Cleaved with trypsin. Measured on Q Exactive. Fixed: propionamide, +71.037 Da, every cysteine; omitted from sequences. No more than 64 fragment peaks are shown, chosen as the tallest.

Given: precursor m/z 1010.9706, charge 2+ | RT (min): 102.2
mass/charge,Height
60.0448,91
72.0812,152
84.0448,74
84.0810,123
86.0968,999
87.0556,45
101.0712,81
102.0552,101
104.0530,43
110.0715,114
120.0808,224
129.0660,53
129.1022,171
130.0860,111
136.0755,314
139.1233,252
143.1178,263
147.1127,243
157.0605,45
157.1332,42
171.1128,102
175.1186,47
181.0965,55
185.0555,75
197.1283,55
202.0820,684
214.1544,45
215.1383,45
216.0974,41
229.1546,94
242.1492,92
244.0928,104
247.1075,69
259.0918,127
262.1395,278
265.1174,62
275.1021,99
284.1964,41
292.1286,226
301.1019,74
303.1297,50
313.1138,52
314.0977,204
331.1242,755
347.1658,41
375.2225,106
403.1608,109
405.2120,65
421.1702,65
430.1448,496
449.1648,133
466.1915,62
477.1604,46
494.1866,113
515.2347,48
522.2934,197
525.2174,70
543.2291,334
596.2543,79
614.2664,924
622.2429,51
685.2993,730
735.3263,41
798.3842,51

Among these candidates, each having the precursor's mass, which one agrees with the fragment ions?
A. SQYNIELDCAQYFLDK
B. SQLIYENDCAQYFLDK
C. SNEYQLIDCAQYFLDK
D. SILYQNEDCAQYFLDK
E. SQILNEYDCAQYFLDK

Option C, SNEYQLIDCAQYFLDK.

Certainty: 0.99
Peak labels: 86.10 [imm L/I]; 331.12 [b3]; 202.08 [b2]; 136.08 [imm Y]; 262.14 [y2]; 147.11 [y1]; 292.13 [internal YQ]; 120.08 [imm F]; 314.10 [b3-NH3]; 522.29 [y4]; 129.10 [y1-H2O]; 84.08 [imm K-NH3]; 494.19 [b4]; 130.09 [y1-NH3]; 403.16 [internal IDC]; 375.22 [y3]; 244.09 [internal NE]; 102.06 [imm E]; 242.15 [internal QL]; 60.04 [a1]; 101.07 [imm Q]; 185.06 [b2-NH3]; 84.04 [imm E-H2O]; 421.17 [internal EYQ]; 405.21 [internal YQL]; 466.19 [a4]; 313.11 [b3-H2O]; 622.24 [b5]; 303.13 [a3]; 477.16 [b4-NH3]; 87.06 [imm N]; 214.15 [internal QL-CO]; 735.33 [b6]; 216.10 [internal NE-CO]